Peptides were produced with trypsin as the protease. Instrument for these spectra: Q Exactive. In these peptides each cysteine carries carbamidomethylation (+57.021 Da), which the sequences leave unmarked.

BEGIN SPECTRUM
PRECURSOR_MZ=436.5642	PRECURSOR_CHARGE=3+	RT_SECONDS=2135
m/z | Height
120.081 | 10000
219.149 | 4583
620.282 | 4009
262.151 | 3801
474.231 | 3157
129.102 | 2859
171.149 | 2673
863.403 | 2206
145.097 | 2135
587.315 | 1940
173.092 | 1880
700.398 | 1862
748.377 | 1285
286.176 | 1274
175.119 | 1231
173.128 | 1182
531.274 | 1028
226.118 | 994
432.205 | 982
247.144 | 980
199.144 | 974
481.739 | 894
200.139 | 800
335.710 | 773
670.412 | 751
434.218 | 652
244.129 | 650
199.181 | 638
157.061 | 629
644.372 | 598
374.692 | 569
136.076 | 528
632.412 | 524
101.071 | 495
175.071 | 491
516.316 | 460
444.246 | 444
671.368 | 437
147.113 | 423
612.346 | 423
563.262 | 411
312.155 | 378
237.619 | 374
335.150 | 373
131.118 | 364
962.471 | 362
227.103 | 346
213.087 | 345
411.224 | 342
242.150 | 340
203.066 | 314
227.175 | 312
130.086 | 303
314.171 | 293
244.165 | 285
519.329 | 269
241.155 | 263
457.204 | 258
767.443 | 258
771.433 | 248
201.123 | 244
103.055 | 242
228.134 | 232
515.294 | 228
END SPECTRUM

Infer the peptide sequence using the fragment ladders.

Precursor neutral mass is 1306.671 Da (m/z 436.5642, charge state 3+).

y ions, from the C-terminus, starting at water plus a proton (19.018):
y1 175.119: +156.101 = R
y2 335.150: +160.031 = C(+57.02)
y3 434.218: +99.068 = V
y4 563.262: +129.044 = E
y5 620.282: +57.020 = G
y6 748.377: +128.095 = K
y7 863.403: +115.026 = D
y8 962.471: +99.068 = V
Between the last y ion and the whole peptide (MH+): 345.21 = a gap (residues unknown)

These steps get as far as <345.21>VDKGEVCR, leaving the gaps open.

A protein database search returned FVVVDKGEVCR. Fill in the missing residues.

The gap of 345.21 is FVV, calculated 345.205.
The peptide's calculated mass is 1306.670 Da.

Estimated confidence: 0.99
Peak assignments:
| m/z | ion |
|---|---|
| 120.081 | F immonium |
| 219.149 | a2 |
| 620.282 | y5 |
| 171.149 | int(VV-CO) |
| 863.403 | y7 |
| 748.377 | y6 |
| 175.119 | y1 |
| 531.274 | y9²⁺ |
| 432.205 | y7²⁺ |
| 247.144 | b2 |
| 199.144 | int(VV) |
| 481.739 | y8²⁺ |
| 434.218 | y3 |
| 244.129 | int(DK) |
| 374.692 | y6²⁺ |
| 563.262 | y4 |
| 335.150 | y2 |
| 962.471 | y8 |
| 314.171 | int(VVD) |
Further peaks fit a co-eluting peptide: TAILPDSR (2+), giving b2 173.092, y2 262.151, b3 286.176, y4 474.231, y5 587.315, y6 700.398, y7 771.433